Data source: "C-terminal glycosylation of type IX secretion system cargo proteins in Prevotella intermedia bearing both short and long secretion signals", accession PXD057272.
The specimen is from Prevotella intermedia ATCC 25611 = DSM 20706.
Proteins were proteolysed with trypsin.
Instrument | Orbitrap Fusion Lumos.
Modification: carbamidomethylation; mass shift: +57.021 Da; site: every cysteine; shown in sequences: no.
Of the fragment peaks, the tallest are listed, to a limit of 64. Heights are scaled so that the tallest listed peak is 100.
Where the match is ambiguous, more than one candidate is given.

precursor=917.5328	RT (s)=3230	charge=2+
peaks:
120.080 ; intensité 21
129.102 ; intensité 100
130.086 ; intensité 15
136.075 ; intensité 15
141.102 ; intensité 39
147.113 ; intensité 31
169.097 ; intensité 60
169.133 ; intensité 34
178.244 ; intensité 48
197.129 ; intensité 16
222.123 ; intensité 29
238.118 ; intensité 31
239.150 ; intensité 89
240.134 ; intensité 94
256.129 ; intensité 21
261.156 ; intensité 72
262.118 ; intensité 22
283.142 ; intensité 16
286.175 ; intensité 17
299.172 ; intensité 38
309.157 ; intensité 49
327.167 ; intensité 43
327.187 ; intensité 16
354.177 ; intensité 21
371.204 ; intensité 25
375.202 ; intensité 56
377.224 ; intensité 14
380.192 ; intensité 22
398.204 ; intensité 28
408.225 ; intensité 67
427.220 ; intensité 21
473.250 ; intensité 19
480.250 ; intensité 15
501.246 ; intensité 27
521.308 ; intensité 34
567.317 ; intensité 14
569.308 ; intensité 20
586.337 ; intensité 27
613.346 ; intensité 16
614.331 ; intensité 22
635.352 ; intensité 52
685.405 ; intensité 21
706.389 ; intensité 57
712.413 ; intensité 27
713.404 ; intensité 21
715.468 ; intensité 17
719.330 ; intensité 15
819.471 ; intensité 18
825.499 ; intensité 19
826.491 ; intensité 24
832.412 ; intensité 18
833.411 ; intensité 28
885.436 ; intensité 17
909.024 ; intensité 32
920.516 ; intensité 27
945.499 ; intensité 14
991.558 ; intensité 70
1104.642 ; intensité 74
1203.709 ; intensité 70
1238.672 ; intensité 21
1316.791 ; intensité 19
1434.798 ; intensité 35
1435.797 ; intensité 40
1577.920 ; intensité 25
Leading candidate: QKNFLVLATLANIFNK
Confidence: 99%
Molecular formula: C86H140N22O22
Error: -0.1 ppm
Cleavages seen: 14 of 15
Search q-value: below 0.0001
Neutral mass: 1833.051 Da
Assignments: 147.113 [y1], 261.156 [y2], 408.225 [y3], 521.308 [y4], 635.352 [y5], 706.389 [y6], 819.471 [y7], 920.516 [y8], 991.558 [y9], 1104.642 [y10], 1203.709 [y11], 1316.791 [y12], 1577.920 [y14], 371.204 [b3], 129.102 [y1-H2O], 130.086 [y1-NH3], 239.150 [b2-H2O], 240.134 [b2-NH3], 354.177 [b3-NH3], 501.246 [b4-NH3], 613.346 [b5-H2O], 614.331 [b5-NH3], 712.413 [b6-H2O], 713.404 [b6-NH3], 825.499 [b7-H2O], 909.024 [p-NH3++], 262.118 [int(NF)], 286.175 [int(LAT)], 299.172 [int(LAN)], 375.202 [int(NFL)], 120.080 [Imm-F]